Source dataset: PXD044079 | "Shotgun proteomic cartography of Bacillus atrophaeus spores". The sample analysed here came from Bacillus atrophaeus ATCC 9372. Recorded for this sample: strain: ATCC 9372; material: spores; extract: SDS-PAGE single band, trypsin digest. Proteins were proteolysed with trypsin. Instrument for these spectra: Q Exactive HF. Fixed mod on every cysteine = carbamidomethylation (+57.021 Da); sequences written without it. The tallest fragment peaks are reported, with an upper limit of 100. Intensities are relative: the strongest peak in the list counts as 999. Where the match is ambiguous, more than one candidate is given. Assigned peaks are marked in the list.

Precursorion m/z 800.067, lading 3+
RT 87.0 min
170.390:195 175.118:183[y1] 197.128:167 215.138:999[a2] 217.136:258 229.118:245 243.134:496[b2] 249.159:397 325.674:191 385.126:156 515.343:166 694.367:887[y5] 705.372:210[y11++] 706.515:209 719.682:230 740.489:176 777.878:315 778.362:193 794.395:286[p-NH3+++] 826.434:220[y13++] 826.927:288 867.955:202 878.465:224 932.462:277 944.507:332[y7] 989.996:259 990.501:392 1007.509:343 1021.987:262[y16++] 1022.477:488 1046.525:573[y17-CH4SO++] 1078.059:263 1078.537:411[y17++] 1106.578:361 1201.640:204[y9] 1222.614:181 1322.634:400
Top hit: EILDEM(ox)LEAHKEHLPQFFR
P(correct): 90%
Monoisotopic mass: 2397.1787 Da; Cleavages seen: 8 of 18; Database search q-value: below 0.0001; Protein match: 6-phospho-beta-glucosidase (BATR1942_17235, A0ABM5M2X5); Protein's organism: Bacillus atrophaeus